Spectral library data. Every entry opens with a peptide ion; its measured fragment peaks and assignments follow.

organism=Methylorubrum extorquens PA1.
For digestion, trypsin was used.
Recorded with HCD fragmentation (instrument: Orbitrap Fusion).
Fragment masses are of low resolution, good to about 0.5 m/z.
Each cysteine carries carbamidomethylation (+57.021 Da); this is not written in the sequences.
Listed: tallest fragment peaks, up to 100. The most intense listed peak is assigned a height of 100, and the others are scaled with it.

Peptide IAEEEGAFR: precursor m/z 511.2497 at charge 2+
(129.0,32);(130.0,8);
(143.1,20);(147.1,17);
(157.1,51) = a2 or y1-H2O;(169.2,4);
(173.1,6);(175.1,13) = y1;
(185.1,39) = b2;(186.1,4);
(197.2,7);(201.2,11);
(202.1,5);(214.2,5);
(225.1,5);(226.1,19);
(227.2,5);(231.1,5);
(241.1,10);(242.2,6);
(244.2,100);(258.2,5);
(259.1,5);(272.1,6);
(273.9,7);(312.2,5);
(314.3,7) = b3;(318.4,4);
(322.3,9) = y2;(339.3,5);
(341.1,5);(352.3,6);
(364.5,4);(369.8,4);
(375.2,11) = y3-H2O;(376.2,6);
(387.8,12);(393.3,8) = y3;
(401.4,8);(404.0,5);
(407.1,7);(410.9,6);
(419.5,6);(425.2,5) = b4-H2O;
(427.3,6);(431.8,7);
(437.0,4);(440.5,5);
(446.6,4);(450.3,29) = y4;
(454.1,8);(459.3,4);
(461.5,6);(470.8,8);
(480.3,10);(488.5,6);
(489.5,5);(490.5,4);
(494.0,5);(495.7,6);
(497.3,4);(502.9,16);
(532.4,5);(535.4,4);
(536.3,4);(545.4,10);
(551.4,6);(553.5,7);
(557.1,6);(561.4,6);
(579.5,20) = y5;(580.8,16);
(581.6,4);(586.4,4);
(599.8,5);(602.7,8);
(614.1,5);(622.4,17);
(623.2,6);(633.1,10);
(638.2,11);(645.4,5);
(660.6,7);(666.7,5);
(672.5,4);(681.6,29);
(708.5,22) = y6;(709.5,4) = y6 isotope;
(717.5,8);(735.5,21);
(751.3,9);(761.5,5);
(778.6,42);(781.6,4);
(819.5,7);(820.5,5);
(837.4,45) = y7;(838.5,6) = y7 isotope;
(908.5,22) = y8;(909.5,6) = y8 isotope
Assignment confidence: 0.99

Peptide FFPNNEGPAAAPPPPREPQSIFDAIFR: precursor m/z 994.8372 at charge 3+
(120.0,6);(136.1,1);
(175.0,2) = y1;(200.0,1);
(212.1,5);(229.1,1);
(244.2,2);(267.1,13) = a2;
(283.1,2);(295.1,3) = b2;
(313.2,1);(326.2,4);
(367.2,1);(374.2,1);
(438.3,2);(455.2,4);
(456.1,2);(463.4,1);
(479.3,3);(490.4,1);
(496.9,2);(500.2,1);
(506.4,5);(512.3,2);
(525.7,1);(575.4,2);
(597.3,2);(663.6,2);
(681.5,2);(716.7,1);
(732.4,4) = b6-NH3;(733.4,2) = b6-NH3 isotope;
(748.6,2);(771.4,1);
(787.5,2);(788.8,5);
(795.9,2);(799.9,2);
(805.6,5);(806.6,2);
(822.5,2);(837.3,5) = y14^2;
(852.6,1);(859.3,1);
(876.2,2);(878.3,2);
(885.6,10) = y15^2;(886.7,2);
(891.5,15);(892.3,2);
(896.6,2);(897.2,85) = y25^3;
(898.1,2);(899.3,1);
(919.9,1);(925.7,4);
(934.3,100) = y16^2;(935.2,12);
(940.6,1);(946.2,6);
(946.9,2);(953.1,2);
(966.7,1);(969.9,25) = y17^2;
(970.8,5);(983.6,2);
(989.5,6);(990.2,1);
(1005.5,14) = y18^2;(1006.3,1);
(1041.2,4);(1080.9,1);
(1082.6,2);(1089.4,23) = y20^2;
(1090.3,4);(1092.2,3);
(1099.6,2);(1109.9,2);
(1116.7,2);(1118.0,34) = y21^2;
(1118.7,4);(1127.1,1);
(1173.5,1);(1174.2,1);
(1182.1,4);(1182.8,7);
(1189.8,1);(1221.9,1);
(1239.5,7);(1241.0,2);
(1245.4,1);(1270.1,1);
(1278.9,1);(1288.2,2);
(1296.8,7);(1302.0,5);
(1317.4,1);(1336.8,2);
(1345.1,11) = y25^2;(1346.0,2)
Assignment confidence: 0.99

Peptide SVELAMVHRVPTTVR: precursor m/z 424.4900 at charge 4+
(114.1,12);(120.1,3);
(127.1,4);(130.1,4);
(136.1,4);(141.0,3);
(155.0,3);(158.2,3);
(159.0,100) = a2;(160.1,7);
(175.1,16) = y1;(183.2,3);
(185.2,4);(186.1,3);
(187.0,8) = b2;(197.2,5);
(200.2,3);(201.2,5);
(202.0,3);(203.2,4);
(207.3,5);(215.1,20);
(216.2,3);(217.3,5);
(225.2,6);(229.0,4);
(232.2,3);(243.2,5);
(262.2,6);(266.1,4);
(287.4,11) = y5^2;(289.3,3);
(296.2,7);(298.3,3);
(323.1,7);(331.3,3);
(333.3,20);(334.2,3);
(350.2,3);(351.3,5);
(352.2,3);(355.5,3);
(362.1,3);(375.1,5);
(399.6,5);(404.0,3);
(406.0,6);(410.6,24);
(415.1,10) = y7^2;(432.6,4);
(446.2,22);(447.2,3);
(451.0,3);(457.1,4);
(461.6,3);(463.5,3);
(466.3,3);(467.4,5);
(469.5,3);(472.3,3);
(474.8,17);(475.8,3);
(483.6,61) = y8^2;(484.4,9);
(497.6,9);(498.3,16);
(509.3,5);(517.8,8);
(525.5,3);(533.1,44) = y9^2;
(533.9,7);(538.9,4);
(542.5,3);(550.2,3);
(556.4,4);(559.4,7);
(562.4,7);(567.7,8);
(573.5,16) = y5;(574.5,6) = y5 isotope;
(577.5,7);(578.8,5);
(580.4,7);(590.3,5);
(592.8,10);(593.4,6);
(598.7,32) = y10^2;(599.3,13);
(610.2,5);(616.5,3);
(625.7,6);(634.3,72) = y11^2;
(635.2,10);(672.5,5);
(681.8,4);(690.6,10) = y12^2;
(691.5,6);(693.7,4);
(694.6,3);(697.0,4)
Assignment confidence: 0.99

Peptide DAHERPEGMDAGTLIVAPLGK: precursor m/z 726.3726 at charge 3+
(129.0,7);(173.1,5);
(187.0,13);(204.2,9) = y2;
(205.0,5);(211.1,10);
(229.5,5);(268.2,7);
(285.3,13);(317.3,8) = y3;
(335.7,5);(340.7,5);
(343.3,12);(349.2,6);
(357.6,5);(371.4,5);
(396.4,10) = y4-H2O;(414.4,50) = y4;
(415.3,8) = y4 isotope;(418.3,6) = b7^2;
(425.5,13);(443.5,5);
(446.9,11) = b8^2;(453.3,7) = b4;
(468.8,5);(476.6,8);
(485.4,42) = y5;(511.5,6);
(512.8,11);(513.5,9);
(536.3,6);(540.9,6);
(570.1,46) = b10^2;(571.0,8);
(584.5,44) = y6;(585.4,8) = y6 isotope;
(586.7,5);(595.7,8);
(605.2,23) = b11^2;(606.1,20);
(606.9,6);(611.6,5);
(627.0,5);(629.6,11);
(634.0,36) = b12^2;(634.6,7);
(640.1,11);(645.9,5);
(648.6,6);(651.7,5);
(658.5,9);(662.0,18);
(663.0,15);(664.5,22) = y19^3;
(665.3,9);(666.6,6);
(668.7,10);(670.7,20);
(675.7,100) = b13-H2O^2;(683.3,6);
(684.6,53) = b13^2;(685.4,12);
(688.0,9);(697.6,29) = y7;
(698.5,12) = y7 isotope;(699.8,6);
(704.8,7);(709.5,11);
(715.1,30);(717.8,22);
(720.9,53);(721.5,8);
(731.9,21) = b14-H2O^2;(741.2,72) = b14^2;
(741.8,7);(754.5,7);
(761.4,6);(767.9,7);
(784.1,7);(789.4,10);
(797.7,33) = b15^2;(810.7,11) = y8;
(817.0,9);(833.2,5);
(847.5,6);(881.5,14);
(883.2,11);(912.4,8);
(919.6,9);(936.4,5);
(952.8,7);(968.6,7);
(970.0,5);(978.7,6) = b19-H2O^2;
(1023.7,13);(1084.6,5);
(1178.2,6);(1266.6,6) = b12;
(1350.6,12) = b13-NH3;(1367.7,5) = b13
Assignment confidence: 0.99